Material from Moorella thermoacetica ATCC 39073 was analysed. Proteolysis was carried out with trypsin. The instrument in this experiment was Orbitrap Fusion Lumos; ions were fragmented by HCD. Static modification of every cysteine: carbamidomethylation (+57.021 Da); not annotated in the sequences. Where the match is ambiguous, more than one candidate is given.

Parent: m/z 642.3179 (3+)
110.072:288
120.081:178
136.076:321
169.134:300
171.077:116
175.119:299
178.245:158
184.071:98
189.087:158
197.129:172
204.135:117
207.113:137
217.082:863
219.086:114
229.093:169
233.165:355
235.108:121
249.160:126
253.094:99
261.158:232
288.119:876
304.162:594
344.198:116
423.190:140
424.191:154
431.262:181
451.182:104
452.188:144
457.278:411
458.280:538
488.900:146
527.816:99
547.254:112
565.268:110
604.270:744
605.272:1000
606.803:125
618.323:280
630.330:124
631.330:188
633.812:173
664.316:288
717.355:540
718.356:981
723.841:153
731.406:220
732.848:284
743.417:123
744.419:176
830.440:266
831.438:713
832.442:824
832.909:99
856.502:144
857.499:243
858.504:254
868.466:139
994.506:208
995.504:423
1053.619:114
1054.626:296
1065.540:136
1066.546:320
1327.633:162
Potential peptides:
#1 FITVHN[+0.9840]GTADHLENISR (probable)
Formula: C83H129N25O28; Calculated mass: 1923.9439 Da; Precursor error: -6.2 ppm; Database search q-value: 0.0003; Measured neutral mass: 1923.932 Da
Peak labels:
a2	233.165
y1	175.119
immonium H	110.072
y12++	664.316
y13++	732.848
y5	618.323
b2	261.158
y6	731.406
immonium F	120.081
y12	1327.633
y13-H2O++	723.841
y7	868.466
y11++	606.803
b3-H2O	344.198
y15++	832.909